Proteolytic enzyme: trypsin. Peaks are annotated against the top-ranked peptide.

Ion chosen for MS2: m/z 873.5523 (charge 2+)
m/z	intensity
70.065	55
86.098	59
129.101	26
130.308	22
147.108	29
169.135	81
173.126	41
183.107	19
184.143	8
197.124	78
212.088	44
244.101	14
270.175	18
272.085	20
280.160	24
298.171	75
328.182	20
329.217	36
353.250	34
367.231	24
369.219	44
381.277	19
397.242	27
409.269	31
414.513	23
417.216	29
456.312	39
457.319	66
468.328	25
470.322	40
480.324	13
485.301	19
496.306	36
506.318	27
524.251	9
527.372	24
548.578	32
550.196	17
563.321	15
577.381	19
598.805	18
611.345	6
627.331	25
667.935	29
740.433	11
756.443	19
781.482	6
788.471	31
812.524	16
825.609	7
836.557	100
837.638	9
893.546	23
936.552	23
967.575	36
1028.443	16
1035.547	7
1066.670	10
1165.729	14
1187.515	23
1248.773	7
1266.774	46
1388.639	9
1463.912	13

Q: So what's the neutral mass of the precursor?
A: In daltons, 1745.090, from (m/z − 1.00728) × 2.

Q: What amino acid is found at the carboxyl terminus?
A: The residue is lysine (K).

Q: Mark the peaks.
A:
70.07: immonium P
86.10: immonium L/I
129.10: y1-18
147.11: y1
280.16: internal-PVT-18
298.17: internal-PVT
367.23: internal-GIPV
397.24: internal-PVTV
456.31: y4
480.32: b5
496.31: internal-PVTVV
527.37: y5
788.47: y15^2
836.56: y8
967.58: y9
1066.67: y10
1165.73: y11
1248.77: y12-18
1266.77: y12

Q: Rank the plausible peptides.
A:
#1 LGIPVTVVMPVIAPVIK (confidence 0.99)

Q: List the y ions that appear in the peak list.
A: y1, y4, y5, y8, y9, y10, y11, y12 and y15.

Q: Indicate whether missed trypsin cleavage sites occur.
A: Missed sites: 0.

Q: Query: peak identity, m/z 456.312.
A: Ion y4 is the peak at m/z 456.312: the last 4 residues (PVIK), charge 1+.